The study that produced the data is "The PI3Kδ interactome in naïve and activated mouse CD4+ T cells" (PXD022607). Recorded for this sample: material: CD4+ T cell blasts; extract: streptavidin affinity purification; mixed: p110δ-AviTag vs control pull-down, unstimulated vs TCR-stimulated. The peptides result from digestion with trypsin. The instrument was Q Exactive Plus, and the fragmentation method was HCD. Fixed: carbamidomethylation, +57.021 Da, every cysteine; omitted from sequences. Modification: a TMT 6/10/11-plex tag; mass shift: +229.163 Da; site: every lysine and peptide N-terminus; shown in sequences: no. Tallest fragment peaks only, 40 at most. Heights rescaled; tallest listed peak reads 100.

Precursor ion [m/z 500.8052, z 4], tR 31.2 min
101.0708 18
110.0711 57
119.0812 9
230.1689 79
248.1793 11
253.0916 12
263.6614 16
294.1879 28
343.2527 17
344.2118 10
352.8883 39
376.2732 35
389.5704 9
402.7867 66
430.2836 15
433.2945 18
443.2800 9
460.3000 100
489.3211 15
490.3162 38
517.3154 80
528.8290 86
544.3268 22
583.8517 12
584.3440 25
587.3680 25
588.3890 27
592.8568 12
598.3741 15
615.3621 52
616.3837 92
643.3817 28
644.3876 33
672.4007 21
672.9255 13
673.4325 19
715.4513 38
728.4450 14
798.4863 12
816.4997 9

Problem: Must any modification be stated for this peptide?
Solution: No modifications to list.

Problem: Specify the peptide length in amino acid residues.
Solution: It contains 12 residues.

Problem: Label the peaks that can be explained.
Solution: y1 (376.2732), y3++ (402.7867), y4++ (460.3000), y5++ (528.8290), y5+++ (352.8883), y6++ (592.8568), y7++ (643.3817), b1 (343.2527), b2 (430.2836), b3 (517.3154), b4 (616.3837), b5 (715.4513), b6 (816.4997), y6-H2O++ (583.8517), y6-NH3++ (584.3440), b4-H2O (598.3741), b6-H2O (798.4863), a3 (489.3211), a4 (588.3890), int HD (253.0916), int DAK (544.3268), Q immonium (101.0708), H immonium (110.0711), intact tag (230.1689)

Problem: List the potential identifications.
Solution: LSSVVTQHDAKK
Est. probability: 99%
Alternative assignments: none

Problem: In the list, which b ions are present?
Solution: b1, b2, b3, b4, b5 and b6.

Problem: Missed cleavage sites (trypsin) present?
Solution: The count is 1, after K11.